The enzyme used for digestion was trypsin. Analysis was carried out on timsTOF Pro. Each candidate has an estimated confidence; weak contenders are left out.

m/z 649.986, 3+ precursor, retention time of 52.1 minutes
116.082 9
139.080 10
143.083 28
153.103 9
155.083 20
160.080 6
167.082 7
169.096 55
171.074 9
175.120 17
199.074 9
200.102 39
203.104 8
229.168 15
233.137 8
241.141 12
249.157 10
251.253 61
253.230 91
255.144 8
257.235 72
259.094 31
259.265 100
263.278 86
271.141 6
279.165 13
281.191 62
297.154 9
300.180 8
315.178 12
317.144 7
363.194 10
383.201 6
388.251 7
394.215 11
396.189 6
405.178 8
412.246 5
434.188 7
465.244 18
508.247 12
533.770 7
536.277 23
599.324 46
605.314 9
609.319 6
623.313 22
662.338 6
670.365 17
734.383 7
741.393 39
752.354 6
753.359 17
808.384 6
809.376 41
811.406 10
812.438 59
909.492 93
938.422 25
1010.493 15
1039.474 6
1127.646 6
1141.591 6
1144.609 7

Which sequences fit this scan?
{"(tmtpro)-C(cam)ASEGETPAAAGAAQPR": "99%"}

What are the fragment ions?
mz,ion
909.49,y10
812.44,y9
599.32,y6
809.38,b5
741.39,y8
200.10,AAG internal
938.42,b6
536.28,b2
623.31,b3
465.24,b1
175.12,y1
670.37,y7
297.15,AQP internal
605.31,b3-H2O
255.14,y2-NH3
752.35,b4
271.14,AAQ internal
1039.47,b7
383.20,y3-NH3

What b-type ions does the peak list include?
b1, b2, b3, b4, b5, b6 and b7.

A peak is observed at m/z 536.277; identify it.
The ion b2 accounts for m/z 536.277: the first 2 residues (CA), charge 1+.

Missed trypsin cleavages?
Missed sites: 0.

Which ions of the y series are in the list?
y1, y6, y7, y8, y9 and y10.